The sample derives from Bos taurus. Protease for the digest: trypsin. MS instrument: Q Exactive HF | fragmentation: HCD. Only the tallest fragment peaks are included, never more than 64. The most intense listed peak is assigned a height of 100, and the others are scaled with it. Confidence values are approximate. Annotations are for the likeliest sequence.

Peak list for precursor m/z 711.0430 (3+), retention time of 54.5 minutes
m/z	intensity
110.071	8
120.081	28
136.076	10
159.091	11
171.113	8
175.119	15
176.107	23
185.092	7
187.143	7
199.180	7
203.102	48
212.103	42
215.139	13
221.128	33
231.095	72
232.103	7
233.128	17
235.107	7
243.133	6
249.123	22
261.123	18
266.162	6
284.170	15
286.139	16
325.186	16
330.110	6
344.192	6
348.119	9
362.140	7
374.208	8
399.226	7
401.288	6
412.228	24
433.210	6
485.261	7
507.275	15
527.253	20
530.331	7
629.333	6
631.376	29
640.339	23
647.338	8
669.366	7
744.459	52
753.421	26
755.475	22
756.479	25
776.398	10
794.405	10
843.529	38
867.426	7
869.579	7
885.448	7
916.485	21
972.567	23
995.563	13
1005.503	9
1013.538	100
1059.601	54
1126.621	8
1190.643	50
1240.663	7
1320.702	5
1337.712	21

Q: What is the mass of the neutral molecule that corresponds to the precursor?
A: The expression (m/z − 1.00728) × 3 evaluates to 2130.107 Da.

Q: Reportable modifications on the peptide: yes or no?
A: No.

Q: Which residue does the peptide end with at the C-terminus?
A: Lysine [K].

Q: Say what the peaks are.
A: 284.170 y2 +HK, 412.228 y4 +GA, 527.253 y5 +D, 640.339 y6 +I, 753.421 y7 +L, 916.485 y8 +Y, 1013.538 y9 +P, 507.275 y9^2+, 1126.621 y10 +L, 1240.663 y11 +N, 1337.712 y12 +P, 669.366 y12^2+, 249.123 b2 +FT, 647.338 b6, 794.405 b7 +F, 1005.503 b9 +PN, 266.162 y2-H2O, 344.192 b3-H2O, 629.333 b6-H2O, 776.398 b7-H2O, 221.128 a2, 286.139 internal-GLD, 325.186 internal-PNL, 374.208 internal-LPY, 433.210 internal-GLDF, 110.071 imm H, 120.081 imm F, 136.076 imm Y

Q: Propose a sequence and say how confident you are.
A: FTLGLDFPNLPYLIDGAHK
Confidence: 99%

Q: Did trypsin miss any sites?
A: No, none.

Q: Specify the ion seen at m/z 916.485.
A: At m/z 916.485 the ion is y8, which denotes the last 8 residues (YLIDGAHK), charge 1+.

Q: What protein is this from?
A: Glutathione S-transferase (GSTM1, A4IFG0), residues 51 to 69.